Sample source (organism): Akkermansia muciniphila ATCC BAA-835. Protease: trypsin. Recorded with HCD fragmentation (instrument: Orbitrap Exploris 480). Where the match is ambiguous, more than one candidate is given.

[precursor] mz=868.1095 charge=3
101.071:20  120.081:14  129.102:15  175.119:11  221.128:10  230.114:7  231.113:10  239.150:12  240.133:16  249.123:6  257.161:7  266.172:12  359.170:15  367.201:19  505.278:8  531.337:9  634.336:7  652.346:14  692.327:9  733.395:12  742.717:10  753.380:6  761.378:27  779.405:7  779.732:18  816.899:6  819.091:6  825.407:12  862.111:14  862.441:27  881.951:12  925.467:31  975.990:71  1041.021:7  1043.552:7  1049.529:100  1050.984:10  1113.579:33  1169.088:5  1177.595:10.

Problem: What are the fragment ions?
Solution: 175.119: y1, 531.337: y4, 266.172: y4 2+, 733.395: y6, 367.201: y6 2+, 761.378: y13 2+, 825.407: y14 2+, 881.951: y15 2+, 925.467: y16 2+, 975.990: y17 2+, 1049.529: y18 2+, 1113.579: y19 2+, 742.717: y19 3+, 1177.595: y20 2+, 819.091: y21 3+, 249.123: b2, 505.278: b4, 652.346: b5, 816.899: y14-NH3 2+, 1169.088: y20-NH3 2+, 231.113: b2-H2O, 359.170: b3-H2O, 634.336: b5-H2O, 221.128: a2, 862.111: parent-H2O 3+, 862.441: parent-NH3 3+, 230.114: int(TQ), 257.161: int(QK), 101.071: immonium Q, 120.081: immonium F

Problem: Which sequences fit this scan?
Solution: FTQKFTSLQPVMQFADSDSLRR
Posterior probability: 0.99